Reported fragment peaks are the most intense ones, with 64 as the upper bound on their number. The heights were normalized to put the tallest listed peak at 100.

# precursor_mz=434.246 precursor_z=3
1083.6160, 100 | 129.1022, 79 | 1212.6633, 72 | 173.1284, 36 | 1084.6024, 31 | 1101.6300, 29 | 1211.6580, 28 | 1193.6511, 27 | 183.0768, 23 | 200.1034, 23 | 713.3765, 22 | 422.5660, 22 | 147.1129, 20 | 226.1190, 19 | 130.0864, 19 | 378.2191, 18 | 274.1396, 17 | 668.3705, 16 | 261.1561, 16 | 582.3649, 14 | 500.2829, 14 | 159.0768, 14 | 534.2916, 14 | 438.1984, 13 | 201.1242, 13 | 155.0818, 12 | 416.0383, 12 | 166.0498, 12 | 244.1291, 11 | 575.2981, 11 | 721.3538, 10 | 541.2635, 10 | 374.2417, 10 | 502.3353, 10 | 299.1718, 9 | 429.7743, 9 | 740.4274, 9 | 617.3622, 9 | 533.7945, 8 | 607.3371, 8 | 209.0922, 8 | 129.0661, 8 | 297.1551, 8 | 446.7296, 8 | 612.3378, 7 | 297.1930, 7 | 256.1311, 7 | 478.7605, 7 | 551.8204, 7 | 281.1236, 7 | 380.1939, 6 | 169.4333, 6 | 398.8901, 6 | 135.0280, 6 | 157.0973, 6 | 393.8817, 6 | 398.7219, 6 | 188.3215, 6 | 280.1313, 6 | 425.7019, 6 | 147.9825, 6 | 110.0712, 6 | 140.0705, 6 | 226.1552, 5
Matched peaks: y1 +K (147.1129) | y2 +N (261.1561) | y3 +I (374.2417) | y4 +K (502.3353) | y5 +D (617.3622) | y7^2 +KL (429.7743) | y9 +QD (1101.6300) | b2 +AQ (200.1034) | y1-H2O (129.1022) | y1-NH3 (130.0864) | y2-NH3 (244.1291) | y9-H2O (1083.6160) | y9-NH3 (1084.6024) | y10-NH3 (1212.6633) | b2-NH3 (183.0768)
Hits:
- AQQDKLDKINK, probability 0.99
Modified residues: none | Molecular formula: C55H97N17O19 | Explained intensity: 46% | Cleavages seen: 7 of 10 | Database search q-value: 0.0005 | Protein match: Structural maintenance of chromosomes protein 4 (SMC4, Q9NTJ3) | Residues: 901-911 | Species: Homo sapiens | Precursor neutral mass: 1299.716 Da

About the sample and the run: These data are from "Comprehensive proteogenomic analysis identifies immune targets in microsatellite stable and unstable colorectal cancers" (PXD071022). The sample was prepared from Homo sapiens. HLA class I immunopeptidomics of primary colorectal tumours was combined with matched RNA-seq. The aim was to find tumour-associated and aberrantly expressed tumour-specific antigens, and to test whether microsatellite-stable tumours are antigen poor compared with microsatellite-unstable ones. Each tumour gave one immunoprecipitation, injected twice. The peptides went into the measurement without being digested by a protease. MS instrument: Orbitrap Ascend.